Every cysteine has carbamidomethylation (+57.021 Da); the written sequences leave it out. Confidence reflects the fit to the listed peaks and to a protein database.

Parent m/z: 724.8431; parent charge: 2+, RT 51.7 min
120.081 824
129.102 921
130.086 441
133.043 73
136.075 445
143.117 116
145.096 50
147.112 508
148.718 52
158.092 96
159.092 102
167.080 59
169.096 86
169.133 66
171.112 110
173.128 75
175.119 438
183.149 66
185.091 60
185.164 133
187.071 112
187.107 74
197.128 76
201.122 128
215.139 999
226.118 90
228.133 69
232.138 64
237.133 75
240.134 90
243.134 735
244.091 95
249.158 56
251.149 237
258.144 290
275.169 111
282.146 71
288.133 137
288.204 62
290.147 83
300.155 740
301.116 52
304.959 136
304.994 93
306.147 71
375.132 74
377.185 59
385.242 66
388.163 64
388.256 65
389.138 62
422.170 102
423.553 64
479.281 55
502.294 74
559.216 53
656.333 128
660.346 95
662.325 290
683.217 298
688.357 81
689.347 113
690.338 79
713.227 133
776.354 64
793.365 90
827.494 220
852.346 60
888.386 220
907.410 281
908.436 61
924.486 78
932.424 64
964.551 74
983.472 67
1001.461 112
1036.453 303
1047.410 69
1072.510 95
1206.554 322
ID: IEGLENMCNLQK
Match confidence: 0.99
Modifications: only the fixed ones
Bond coverage: 10 of 11
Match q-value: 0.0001
Species: Mus musculus
Residues whose order the peaks leave open: I1-E2
Ion assignments:
* 129.10 = y1-H2O
* 130.09 = y1-NH3
* 133.04 = Imm-C(cam)
* 143.12 = internal-GL-CO
* 147.11 = y1
* 171.11 = internal-GL
* 187.07 = internal-EG
* 215.14 = a2
* 228.13 = internal-NL
* 243.13 = b2
* 244.09 = internal-EN
* 258.14 = y2-NH3
* 275.17 = y2
* 282.15 = b3-H2O
* 300.16 = b3
* 375.13 = internal-ENM
* 388.16 = internal-CNL
* 388.26 = y3
* 502.29 = y4
* 656.33 = b6
* 662.33 = y5
* 793.37 = y6
* 907.41 = y7
* 1036.45 = y8
* 1206.55 = y10

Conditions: Origin (species): Mus musculus. Conditions of this sample: material: male germ cells; fraction: fraction 2. For digestion, trypsin was used. Note that the data were acquired on Q Exactive HF with HCD fragmentation.